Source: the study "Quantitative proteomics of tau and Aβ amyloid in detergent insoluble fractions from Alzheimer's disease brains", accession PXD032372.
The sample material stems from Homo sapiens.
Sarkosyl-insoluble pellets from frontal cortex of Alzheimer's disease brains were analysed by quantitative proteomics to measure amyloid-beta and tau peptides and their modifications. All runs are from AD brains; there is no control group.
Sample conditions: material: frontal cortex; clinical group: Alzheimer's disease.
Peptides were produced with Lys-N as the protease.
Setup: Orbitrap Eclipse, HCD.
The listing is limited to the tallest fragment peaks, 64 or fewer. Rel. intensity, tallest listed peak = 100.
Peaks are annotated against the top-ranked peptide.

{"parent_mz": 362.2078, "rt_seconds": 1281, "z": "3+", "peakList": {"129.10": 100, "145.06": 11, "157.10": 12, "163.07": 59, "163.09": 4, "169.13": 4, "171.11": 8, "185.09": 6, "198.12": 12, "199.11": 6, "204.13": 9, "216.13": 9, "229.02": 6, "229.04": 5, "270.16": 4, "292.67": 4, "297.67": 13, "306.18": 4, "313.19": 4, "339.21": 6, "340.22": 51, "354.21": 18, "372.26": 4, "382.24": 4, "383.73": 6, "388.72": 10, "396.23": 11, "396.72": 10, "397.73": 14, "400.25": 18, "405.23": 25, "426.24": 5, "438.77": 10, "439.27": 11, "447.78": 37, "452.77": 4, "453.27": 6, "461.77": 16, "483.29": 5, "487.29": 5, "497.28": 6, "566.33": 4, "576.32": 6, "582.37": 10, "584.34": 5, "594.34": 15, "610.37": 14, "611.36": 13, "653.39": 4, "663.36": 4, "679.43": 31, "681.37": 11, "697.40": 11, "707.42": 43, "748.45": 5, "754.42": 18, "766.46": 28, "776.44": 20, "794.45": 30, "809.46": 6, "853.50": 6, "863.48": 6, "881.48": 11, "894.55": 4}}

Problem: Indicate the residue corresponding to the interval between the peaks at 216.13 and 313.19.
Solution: Difference 97.06, in line with proline (P) (residue mass 97.05).

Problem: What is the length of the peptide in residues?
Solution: 11 residues long.

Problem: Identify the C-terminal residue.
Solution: Glycine (G)

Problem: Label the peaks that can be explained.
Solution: 145.06 -> y2-H2O, 157.10 -> b3++, 163.07 -> y2, 198.12 -> b2-H2O, 199.11 -> b2-NH3, 216.13 -> b2, 313.19 -> b3, 396.23 -> b8-H2O++, 396.72 -> b8-NH3++, 405.23 -> b8++, 426.24 -> y9-H2O++, 452.77 -> b9-H2O++, 453.27 -> b9-NH3++, 461.77 -> b9++, 594.34 -> internal PPVRGS, 610.37 -> internal PVRGSL, 754.42 -> y8-H2O, 809.46 -> b8

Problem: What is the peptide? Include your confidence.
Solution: KSPPVRGSLSG, 99%

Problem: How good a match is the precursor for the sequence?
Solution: Computed m/z 362.2085, giving -1.9 ppm error.

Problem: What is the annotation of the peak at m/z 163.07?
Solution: That's y2 at m/z 163.07, in other words the last 2 residues (SG), charge 1+.

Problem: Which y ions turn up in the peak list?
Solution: y2.